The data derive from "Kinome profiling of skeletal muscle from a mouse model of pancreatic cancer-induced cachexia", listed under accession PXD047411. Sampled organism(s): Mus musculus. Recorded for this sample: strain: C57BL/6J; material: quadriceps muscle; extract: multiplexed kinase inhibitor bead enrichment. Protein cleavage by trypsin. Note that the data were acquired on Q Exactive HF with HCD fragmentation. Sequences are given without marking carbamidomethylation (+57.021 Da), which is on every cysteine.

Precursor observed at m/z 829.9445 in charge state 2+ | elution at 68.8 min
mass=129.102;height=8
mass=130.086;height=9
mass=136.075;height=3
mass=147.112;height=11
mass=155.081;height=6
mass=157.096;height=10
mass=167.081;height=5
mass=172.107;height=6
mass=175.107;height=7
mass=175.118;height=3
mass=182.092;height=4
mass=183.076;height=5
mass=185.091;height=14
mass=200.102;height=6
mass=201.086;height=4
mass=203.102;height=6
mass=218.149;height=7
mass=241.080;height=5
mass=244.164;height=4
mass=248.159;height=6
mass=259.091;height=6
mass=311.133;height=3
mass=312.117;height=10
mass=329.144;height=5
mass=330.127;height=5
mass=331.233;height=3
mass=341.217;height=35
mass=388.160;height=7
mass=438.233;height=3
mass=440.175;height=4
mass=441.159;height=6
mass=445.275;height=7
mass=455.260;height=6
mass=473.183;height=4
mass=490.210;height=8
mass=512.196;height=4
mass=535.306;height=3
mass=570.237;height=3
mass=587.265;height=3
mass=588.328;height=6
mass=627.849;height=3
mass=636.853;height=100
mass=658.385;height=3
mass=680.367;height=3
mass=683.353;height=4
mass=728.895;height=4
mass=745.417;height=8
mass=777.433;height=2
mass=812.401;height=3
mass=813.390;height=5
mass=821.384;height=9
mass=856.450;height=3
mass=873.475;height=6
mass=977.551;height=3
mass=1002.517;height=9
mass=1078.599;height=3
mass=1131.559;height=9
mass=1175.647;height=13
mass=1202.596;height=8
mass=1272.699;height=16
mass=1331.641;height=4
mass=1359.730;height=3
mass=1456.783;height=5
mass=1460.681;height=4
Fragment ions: 129.102 [y1-18], 130.086 [y1-17], 147.112 [y1], 175.107 [a2], 185.091 [b2-18], 203.102 [b2], 248.159 [y2], 535.306 [y5], 588.328 [y11^2], 627.849 [y12-18^2], 636.853 [y12^2], 680.367 [y13^2], 728.895 [y14^2], 777.433 [y7], 977.551 [y9], 1078.599 [y10], 1175.647 [y11], 1272.699 [y12], 1359.730 [y13], 1456.783 [y14]
ID: TTPSPPTSLEITSVTK - very high
Elemental formula: C72H123N17O27
Error: -1.8 ppm
Share of listed intensity explained: 46%
Protein's organism: Mus musculus